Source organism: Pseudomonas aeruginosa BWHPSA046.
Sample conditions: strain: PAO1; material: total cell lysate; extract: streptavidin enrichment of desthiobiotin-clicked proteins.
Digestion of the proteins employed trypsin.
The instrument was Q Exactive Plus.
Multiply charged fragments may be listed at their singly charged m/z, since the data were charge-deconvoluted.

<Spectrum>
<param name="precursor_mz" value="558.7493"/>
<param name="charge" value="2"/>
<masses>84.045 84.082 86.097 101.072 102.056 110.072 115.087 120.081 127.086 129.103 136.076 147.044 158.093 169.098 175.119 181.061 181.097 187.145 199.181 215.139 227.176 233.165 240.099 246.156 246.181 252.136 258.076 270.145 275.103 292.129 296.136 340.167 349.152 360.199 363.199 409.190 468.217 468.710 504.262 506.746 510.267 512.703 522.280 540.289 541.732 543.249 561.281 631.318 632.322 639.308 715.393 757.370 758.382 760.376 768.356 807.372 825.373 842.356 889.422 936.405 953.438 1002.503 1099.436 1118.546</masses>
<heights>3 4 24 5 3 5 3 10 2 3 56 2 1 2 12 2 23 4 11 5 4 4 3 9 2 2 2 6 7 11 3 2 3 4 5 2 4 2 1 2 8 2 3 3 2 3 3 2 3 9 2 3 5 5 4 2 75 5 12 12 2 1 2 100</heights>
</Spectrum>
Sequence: YQGEEFSTR [0.99]
Monoisotopic mass: 1115.4884 Da
Precursor mass error: -3.9 ppm
Bond coverage: 7 of 8
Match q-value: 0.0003
From protein: Homoserine O-succinyltransferase (metXS, P57714)
Species: Pseudomonas aeruginosa
Observed mass: 1115.484 Da
Order not shown by the fragments: S7-T8
Fragment ions: 84.045 imm E-H2O, 101.072 imm Q, 102.056 imm E, 120.081 imm F, 136.076 imm Y, 158.093 y1-NH3, 175.119 y1, 275.103 b2-NH3, 292.129 b2, 349.152 b3, 363.199 y3, 468.217 y8-H2O 2+, 468.710 y8-NH3 2+, 510.267 y4, 639.308 y5, 768.356 y6, 825.373 y7, 936.405 y8-NH3, 953.438 y8